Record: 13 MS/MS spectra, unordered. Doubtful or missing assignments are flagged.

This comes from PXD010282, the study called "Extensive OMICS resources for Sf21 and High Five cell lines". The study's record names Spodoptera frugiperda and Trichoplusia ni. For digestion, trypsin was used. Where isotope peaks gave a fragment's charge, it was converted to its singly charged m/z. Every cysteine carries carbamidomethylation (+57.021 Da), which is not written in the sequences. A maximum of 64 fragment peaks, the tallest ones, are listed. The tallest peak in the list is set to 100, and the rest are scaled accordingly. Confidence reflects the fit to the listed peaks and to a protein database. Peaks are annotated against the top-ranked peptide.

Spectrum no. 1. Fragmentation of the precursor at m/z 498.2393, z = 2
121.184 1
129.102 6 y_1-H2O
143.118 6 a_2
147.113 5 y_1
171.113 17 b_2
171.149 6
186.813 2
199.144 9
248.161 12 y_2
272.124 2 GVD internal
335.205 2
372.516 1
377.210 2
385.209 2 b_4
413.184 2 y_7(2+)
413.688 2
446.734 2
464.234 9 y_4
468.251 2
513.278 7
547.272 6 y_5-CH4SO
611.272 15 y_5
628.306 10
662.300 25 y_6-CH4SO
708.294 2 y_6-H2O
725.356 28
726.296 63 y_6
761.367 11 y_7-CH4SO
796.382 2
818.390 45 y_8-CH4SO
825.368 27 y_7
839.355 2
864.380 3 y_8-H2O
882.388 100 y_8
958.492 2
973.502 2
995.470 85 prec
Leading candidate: LGVDM[Oxidation]SETK, near certain
Modifications: oxidation on M5
Intensity explained: 84%
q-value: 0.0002

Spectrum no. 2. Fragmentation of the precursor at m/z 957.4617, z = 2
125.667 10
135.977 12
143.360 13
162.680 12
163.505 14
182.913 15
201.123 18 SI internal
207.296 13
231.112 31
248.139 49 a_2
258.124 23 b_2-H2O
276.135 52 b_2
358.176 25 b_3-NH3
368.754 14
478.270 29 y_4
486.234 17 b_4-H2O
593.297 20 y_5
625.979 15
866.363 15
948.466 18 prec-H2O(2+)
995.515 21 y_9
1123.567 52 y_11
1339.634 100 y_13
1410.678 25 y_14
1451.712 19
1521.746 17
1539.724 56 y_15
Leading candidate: QFVEATDGATSTLDSIMK, very likely
Modifications: none
Intensity explained: 72%
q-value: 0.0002

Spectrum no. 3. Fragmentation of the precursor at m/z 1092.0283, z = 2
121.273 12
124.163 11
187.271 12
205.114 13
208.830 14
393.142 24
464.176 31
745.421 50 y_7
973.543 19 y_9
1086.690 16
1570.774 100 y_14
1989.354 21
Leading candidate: EPDSAIPEQNEVEPVAPSFK, toss-up

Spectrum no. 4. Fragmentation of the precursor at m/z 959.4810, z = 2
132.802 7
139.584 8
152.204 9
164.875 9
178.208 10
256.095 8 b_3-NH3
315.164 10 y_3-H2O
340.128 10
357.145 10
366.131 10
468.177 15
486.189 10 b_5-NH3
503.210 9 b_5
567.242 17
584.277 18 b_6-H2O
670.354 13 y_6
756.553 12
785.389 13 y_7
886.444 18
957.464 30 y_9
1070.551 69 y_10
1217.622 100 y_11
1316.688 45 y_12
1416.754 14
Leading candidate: QGSETVVFLATDHTVEGK, very likely
Modifications: none
Intensity explained: 69%
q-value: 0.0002
From protein: Retinol dehydrogenase 14-like (LOC113494533, A0A7E5VK97)
Residues: 278-295

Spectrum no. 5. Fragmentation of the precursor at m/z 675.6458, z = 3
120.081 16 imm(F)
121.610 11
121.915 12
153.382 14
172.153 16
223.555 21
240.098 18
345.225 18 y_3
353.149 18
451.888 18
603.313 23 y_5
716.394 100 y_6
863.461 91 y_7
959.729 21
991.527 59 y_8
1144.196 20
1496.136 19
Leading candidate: DCSSLEDVQQFLEEAVR, very likely
Modifications: only the fixed ones
Intensity explained: 62%
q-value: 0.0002
From protein: DNA ligase (LOC113494405, A0A7E5VJR0)
Residues: 677-693

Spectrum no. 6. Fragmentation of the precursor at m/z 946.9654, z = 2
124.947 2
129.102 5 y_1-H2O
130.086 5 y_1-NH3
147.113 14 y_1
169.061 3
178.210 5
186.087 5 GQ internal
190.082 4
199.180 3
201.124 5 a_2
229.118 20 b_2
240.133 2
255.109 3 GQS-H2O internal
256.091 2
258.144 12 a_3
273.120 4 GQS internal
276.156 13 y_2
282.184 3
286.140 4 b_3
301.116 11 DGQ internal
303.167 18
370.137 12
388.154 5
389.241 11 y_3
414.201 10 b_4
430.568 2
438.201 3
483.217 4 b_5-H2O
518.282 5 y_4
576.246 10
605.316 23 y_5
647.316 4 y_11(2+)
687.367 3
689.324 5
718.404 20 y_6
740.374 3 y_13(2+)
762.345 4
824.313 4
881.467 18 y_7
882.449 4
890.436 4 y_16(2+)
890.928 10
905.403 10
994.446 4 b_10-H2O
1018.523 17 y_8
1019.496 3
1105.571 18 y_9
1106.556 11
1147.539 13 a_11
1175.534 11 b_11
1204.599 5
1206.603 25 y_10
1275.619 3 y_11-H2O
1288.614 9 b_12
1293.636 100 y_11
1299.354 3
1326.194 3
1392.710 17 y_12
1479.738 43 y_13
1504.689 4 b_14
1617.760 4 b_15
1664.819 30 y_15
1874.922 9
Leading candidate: IDGQSVSTSHYLSELEK, near certain
Modifications: none
Intensity explained: 77%
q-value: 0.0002
From protein: Structural maintenance of chromosomes protein (LOC113502179, A0A7E5WFC3)
Residues: 119-135

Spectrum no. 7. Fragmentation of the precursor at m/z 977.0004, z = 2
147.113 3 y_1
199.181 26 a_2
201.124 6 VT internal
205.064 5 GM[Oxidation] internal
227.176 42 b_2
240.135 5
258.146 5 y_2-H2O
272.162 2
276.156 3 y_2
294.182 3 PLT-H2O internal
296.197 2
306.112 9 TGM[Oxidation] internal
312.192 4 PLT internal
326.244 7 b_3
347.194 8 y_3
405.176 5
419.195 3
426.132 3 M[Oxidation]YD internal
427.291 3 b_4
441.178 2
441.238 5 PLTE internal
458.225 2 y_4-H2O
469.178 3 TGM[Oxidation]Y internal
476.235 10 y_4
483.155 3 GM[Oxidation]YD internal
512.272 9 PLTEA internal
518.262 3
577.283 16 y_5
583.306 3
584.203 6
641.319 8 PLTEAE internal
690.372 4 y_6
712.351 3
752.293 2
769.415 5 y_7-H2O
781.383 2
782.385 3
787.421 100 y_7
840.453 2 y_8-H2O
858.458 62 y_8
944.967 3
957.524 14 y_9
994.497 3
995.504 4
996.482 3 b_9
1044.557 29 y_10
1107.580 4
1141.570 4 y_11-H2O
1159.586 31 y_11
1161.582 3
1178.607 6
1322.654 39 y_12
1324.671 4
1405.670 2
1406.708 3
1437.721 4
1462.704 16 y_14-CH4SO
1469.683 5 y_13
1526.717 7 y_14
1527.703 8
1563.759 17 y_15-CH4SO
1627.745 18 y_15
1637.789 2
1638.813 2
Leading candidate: ILVTGM[Oxidation]YDSVAPLTEAEK, near certain
Modifications: oxidation on M6
Intensity explained: 86%
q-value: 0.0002
From protein: Cytosolic non-specific dipeptidase (LOC113492664, A0A7E5VCN0)
Residues: 260-277

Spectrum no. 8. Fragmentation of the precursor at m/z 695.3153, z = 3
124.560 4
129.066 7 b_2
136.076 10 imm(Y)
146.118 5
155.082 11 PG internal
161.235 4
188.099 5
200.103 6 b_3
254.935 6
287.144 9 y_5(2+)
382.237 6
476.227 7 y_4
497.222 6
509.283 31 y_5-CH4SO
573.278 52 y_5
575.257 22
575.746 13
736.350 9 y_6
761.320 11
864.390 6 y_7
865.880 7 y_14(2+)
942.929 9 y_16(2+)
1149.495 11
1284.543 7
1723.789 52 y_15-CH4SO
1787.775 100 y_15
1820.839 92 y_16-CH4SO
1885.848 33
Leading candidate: GAAPGGYDRDPYQYPPM[Oxidation]GR, very likely
Modifications: oxidation on M17
Intensity explained: 76%
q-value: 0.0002
From protein: RNA-binding protein 4.1-like isoform X1 (LOC113504925, A0A7E5WR67)
Residues: 258-276

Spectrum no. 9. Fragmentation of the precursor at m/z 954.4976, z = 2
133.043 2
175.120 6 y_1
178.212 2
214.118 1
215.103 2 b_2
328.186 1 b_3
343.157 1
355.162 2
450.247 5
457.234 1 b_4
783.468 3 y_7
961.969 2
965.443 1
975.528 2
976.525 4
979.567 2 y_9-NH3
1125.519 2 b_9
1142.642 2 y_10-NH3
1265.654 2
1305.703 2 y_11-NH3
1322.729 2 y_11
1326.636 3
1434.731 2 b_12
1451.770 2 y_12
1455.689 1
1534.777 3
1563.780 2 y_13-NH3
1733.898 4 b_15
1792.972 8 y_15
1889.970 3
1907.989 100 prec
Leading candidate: DVLEEYYGRPLVLADR, near certain
Modifications: none
Intensity explained: 81%
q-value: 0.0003
From protein: diphthine methyl ester synthase (LOC113504715, A0A7E5WRJ7)
Residues: 43-58

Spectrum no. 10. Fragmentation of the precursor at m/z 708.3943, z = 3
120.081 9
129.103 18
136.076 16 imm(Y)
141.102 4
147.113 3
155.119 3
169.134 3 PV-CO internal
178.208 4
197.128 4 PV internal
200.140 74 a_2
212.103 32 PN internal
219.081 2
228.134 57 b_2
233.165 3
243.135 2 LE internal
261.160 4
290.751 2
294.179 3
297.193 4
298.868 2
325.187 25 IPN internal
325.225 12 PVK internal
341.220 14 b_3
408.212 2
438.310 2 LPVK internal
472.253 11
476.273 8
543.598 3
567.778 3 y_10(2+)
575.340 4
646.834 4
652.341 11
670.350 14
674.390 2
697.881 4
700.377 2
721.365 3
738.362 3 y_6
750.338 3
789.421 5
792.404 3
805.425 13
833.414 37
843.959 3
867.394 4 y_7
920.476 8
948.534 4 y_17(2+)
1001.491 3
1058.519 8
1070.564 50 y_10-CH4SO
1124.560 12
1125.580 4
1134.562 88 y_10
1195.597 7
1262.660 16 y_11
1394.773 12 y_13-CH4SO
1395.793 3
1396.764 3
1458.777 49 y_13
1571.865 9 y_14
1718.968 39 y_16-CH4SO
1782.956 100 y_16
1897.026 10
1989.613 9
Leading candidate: NIIPNLPVKPGLEGYVM[Oxidation]PR, very likely
Modifications: oxidation on M17
Intensity explained: 71%
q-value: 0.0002

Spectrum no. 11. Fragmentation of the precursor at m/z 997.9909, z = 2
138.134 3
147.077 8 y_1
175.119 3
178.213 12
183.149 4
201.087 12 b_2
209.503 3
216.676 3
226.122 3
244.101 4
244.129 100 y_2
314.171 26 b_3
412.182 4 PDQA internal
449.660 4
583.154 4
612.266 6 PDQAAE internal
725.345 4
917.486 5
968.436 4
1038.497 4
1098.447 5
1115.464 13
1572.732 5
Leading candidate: EALIPDQAAELENM[Oxidation]PLPQ, very likely
Modifications: oxidation on M14
Intensity explained: 66%
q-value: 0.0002
From protein: Large ribosomal subunit protein bL9m (LOC113504868, A0A7E5WQY6)
Residues: 236-253

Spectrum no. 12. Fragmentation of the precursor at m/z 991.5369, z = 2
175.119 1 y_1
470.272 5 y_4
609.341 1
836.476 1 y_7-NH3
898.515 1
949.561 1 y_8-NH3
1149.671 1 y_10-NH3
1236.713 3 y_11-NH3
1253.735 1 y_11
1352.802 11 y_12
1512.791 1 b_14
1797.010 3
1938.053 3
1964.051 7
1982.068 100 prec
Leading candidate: GELTNDVSSLLQVRPPTR, very likely
Modifications: none
Intensity explained: 89%
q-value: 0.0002
From protein: Ferritin heavy chain (Fer1HCH, A0A7E5WTY7)
Residues: 102-119

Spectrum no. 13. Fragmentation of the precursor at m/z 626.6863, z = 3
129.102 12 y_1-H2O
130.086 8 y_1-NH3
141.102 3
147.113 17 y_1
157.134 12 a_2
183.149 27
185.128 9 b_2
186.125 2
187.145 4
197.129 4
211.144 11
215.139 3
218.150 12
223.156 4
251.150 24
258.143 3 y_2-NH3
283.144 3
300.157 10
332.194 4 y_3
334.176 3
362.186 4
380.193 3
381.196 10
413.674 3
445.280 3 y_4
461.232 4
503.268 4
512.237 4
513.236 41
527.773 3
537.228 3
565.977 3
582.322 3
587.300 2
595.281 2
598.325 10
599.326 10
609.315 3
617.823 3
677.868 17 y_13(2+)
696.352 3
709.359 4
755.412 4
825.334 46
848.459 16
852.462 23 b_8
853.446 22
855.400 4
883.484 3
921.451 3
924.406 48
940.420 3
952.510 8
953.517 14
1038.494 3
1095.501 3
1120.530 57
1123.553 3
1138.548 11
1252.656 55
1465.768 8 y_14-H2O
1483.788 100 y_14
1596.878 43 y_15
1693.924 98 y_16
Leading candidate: IAPIEAEQRPSLAGLGQK, very likely
Modifications: none
Intensity explained: 40%
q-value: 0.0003